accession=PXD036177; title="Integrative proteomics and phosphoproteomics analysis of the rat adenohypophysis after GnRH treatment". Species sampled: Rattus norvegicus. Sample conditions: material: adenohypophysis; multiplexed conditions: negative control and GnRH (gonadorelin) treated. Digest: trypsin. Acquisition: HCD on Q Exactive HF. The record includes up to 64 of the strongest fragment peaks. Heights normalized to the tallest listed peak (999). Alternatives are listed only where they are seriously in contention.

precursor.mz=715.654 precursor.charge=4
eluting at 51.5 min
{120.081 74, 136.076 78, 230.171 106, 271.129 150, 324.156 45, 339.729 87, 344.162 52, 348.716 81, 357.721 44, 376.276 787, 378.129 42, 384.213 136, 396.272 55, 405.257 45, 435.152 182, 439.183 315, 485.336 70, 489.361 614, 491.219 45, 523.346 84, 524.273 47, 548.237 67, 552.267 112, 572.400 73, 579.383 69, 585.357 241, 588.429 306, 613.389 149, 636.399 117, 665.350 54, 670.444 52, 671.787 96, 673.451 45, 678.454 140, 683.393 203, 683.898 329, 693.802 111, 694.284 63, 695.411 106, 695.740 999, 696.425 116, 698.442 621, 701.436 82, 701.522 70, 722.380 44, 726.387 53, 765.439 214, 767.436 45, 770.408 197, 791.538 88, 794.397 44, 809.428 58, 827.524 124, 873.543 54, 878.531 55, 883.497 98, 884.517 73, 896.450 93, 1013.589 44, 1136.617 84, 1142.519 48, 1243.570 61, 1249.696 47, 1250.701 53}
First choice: [TMT6plex]-AALQTIGEDQGQNPYTELLVLK[TMT6plex]
Probability correct: 90%
Modifications: a TMT 6/10/11-plex tag on the N-terminus and a TMT 6/10/11-plex tag on K22; Chemical formula: C122[13C]8H213N29[15N]2O40; Calculated mass: 2858.5795 Da; Share of listed intensity explained: 30%; Cleavages seen: 8 of 21; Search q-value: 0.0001; Measured neutral mass: 2858.587 Da; Order not shown by the fragments: A1-L3, T5-I6, G7-E8, D9-L18
Ion assignments: 376.276 is y1; 489.361 is y2; 588.429 is y3; 701.522 is y4; 485.336 is b3; 613.389 is b4; 827.524 is b6; 1013.589 is b8; 765.439 is y11-NH3²⁺; 696.425 is b5-H2O; 491.219 is int(PYTE); 136.076 is Imm-Y; 230.171 is whole tag